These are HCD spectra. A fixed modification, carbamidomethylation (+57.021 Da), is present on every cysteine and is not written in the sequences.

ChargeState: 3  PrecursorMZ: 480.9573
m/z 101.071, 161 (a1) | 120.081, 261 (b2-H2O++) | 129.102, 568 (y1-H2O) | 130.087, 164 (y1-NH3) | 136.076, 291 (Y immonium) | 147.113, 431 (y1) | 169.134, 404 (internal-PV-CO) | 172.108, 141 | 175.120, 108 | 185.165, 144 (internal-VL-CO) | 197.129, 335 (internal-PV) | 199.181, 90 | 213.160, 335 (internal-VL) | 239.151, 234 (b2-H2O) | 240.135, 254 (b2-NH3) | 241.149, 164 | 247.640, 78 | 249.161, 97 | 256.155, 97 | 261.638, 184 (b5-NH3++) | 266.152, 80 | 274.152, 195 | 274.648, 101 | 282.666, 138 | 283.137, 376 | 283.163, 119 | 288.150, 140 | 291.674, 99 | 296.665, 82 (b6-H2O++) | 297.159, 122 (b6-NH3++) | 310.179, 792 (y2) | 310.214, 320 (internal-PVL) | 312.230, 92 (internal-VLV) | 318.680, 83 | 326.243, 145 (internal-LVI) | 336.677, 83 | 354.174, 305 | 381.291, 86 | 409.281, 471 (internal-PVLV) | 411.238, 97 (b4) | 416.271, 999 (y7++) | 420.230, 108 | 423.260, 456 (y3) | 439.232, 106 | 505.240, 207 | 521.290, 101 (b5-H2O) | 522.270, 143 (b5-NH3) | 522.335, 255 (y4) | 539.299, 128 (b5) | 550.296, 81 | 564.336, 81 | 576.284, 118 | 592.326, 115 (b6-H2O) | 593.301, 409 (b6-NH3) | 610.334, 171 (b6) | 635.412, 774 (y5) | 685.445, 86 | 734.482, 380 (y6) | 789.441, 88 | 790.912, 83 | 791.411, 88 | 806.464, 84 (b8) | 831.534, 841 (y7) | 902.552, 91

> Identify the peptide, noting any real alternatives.
QKPGQAPVLVIYK [99%]

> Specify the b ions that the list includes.
b4, b5, b6 and b8.